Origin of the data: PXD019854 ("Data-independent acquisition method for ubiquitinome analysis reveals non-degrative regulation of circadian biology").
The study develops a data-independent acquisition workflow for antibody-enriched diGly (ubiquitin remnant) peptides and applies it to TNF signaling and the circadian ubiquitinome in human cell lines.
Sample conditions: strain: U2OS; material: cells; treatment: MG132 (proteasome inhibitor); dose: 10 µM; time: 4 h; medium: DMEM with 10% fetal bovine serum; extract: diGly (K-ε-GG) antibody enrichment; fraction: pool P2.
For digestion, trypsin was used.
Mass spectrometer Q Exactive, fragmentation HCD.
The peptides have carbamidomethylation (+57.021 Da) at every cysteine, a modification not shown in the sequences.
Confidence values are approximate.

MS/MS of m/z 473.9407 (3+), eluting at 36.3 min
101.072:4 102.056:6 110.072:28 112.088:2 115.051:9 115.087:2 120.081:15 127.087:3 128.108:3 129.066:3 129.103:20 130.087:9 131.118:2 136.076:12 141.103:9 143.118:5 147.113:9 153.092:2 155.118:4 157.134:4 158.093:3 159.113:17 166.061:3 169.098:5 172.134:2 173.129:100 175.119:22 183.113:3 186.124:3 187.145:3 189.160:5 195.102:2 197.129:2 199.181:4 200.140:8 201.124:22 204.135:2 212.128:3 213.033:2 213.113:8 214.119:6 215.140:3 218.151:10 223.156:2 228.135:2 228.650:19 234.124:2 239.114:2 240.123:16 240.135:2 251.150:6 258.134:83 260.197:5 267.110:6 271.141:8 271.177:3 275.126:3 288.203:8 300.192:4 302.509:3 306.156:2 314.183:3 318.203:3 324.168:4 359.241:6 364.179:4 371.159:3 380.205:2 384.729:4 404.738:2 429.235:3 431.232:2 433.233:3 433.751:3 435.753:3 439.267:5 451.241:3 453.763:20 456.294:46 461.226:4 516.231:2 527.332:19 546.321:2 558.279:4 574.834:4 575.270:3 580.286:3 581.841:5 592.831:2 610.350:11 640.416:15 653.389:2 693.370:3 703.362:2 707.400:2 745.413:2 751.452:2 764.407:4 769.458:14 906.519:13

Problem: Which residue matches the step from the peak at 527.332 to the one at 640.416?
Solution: Measured gap 113.084 versus residue mass 113.084: a match to leucine or isoleucine (L/I).

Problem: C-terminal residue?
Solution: Arginine, i.e. R.

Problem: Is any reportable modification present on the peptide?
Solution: Yes, the following: a diglycine remnant of ubiquitin on K4.

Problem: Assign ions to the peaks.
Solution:
a2	173.129
y4	456.294
H immonium	110.072
y1	175.119
b2	201.124
y8(2+)	453.763
y4(2+)	228.650
y5	527.332
y6	640.416
y7	769.458
y8	906.519
y10(2+)	610.350
int(AP-CO)	141.103
y2	288.203
y3	359.241
E immonium	102.056
int(HE)	267.110
y4-NH3	439.267
int(AP)	169.098
y9(2+)	574.834
b2-H2O	183.113
y2-NH3	271.177
int(AK(+114.04))	314.183
int(AK(+114.04)H)	451.241
int(AK(+114.04)HE)	580.286
y1-NH3	158.093
int(APA)	240.135
int(K(+114.04)H)	380.205
y7-H2O	751.452
int(HE-CO)	239.114
R-NH3 immonium	112.088

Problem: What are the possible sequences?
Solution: SLAK(+114.04)HELAPALR [99%]

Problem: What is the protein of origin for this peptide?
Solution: FH1/FH2 domain-containing protein 1 (FHOD1, Q9Y613), residues 915 to 926.